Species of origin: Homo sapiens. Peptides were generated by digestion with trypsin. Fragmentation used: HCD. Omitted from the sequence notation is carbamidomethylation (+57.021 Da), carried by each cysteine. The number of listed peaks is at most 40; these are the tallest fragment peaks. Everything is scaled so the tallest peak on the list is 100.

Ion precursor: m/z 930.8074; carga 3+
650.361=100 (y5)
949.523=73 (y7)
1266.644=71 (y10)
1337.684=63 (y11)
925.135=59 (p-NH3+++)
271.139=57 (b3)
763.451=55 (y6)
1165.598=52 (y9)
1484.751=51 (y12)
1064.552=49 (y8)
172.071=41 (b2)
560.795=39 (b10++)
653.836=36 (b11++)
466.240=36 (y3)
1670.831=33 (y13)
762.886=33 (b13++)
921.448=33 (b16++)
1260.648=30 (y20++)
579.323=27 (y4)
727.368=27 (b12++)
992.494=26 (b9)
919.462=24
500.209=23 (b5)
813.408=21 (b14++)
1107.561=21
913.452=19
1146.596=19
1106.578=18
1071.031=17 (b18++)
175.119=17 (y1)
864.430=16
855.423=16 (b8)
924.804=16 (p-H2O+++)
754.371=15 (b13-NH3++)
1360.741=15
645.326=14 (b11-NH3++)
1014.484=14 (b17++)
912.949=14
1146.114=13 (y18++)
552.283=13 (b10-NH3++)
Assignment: NGVNDIKNHKWFATTDWIAIYQR
Confidence: confident, 99%
Chemical formula: C128H188N36O35
Error: -1.2 ppm
Share of listed intensity explained: 89%
Backbone bonds with an ion: 17 of 22
Species: Homo sapiens
Neutral mass: 2789.400 Da